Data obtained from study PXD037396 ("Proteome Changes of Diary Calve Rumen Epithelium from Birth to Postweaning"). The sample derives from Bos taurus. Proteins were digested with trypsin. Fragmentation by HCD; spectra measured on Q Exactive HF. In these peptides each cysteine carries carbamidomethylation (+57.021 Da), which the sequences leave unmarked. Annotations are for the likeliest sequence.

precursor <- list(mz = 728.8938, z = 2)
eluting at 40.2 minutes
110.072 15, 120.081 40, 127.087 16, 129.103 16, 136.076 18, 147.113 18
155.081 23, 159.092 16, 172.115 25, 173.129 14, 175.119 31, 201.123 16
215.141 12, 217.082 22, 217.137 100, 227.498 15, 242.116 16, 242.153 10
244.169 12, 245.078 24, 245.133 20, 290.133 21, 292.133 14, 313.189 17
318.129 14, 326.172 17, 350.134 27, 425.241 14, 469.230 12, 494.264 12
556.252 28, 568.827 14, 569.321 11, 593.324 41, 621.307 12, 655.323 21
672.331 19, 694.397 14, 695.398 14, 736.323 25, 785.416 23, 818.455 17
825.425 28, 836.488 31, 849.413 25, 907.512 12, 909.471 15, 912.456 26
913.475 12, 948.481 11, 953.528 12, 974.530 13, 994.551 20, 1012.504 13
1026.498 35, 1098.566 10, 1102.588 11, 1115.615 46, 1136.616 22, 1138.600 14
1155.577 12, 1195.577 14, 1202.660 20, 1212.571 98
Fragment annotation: -
First choice: unknown
Neutral mass: 1455.773 Da